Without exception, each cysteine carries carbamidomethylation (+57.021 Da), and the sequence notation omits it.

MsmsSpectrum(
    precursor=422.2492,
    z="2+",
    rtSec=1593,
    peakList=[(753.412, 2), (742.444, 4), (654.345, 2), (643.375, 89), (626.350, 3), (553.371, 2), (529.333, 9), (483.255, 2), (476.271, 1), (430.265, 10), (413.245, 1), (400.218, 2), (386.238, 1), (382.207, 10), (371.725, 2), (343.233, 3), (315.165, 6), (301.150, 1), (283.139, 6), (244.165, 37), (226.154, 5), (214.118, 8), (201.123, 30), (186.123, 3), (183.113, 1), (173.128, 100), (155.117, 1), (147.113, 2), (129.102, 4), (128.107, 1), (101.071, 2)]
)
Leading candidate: TVNVSVPK (0.99)
Modifications: none; Formula: C37H66N10O12; Calculated mass: 842.4862 Da; Intensity explained: 94%; Neutral mass: 842.484 Da; Stretches of unproven order: none
Interpreted peaks: y1-H2O (129.10), y1 (147.11), a2 (173.13), b2-H2O (183.11), int. VN-CO (186.12), b2 (201.12), int. VN (214.12), y2-H2O (226.15), y2 (244.17), int. NVS-H2O (283.14), int. NVS (301.15), b3 (315.17), y3 (343.23), y7^2 (371.73), int. VNVS (400.22), prec-H2O^2 (413.25), y4 (430.27), b5-H2O (483.26), y5 (529.33), y6-NH3 (626.35), y6 (643.38), y7 (742.44)

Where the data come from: Recorded for this sample: run type: standard. The method of fragmentation was HCD. Sample: chemically synthesised peptides.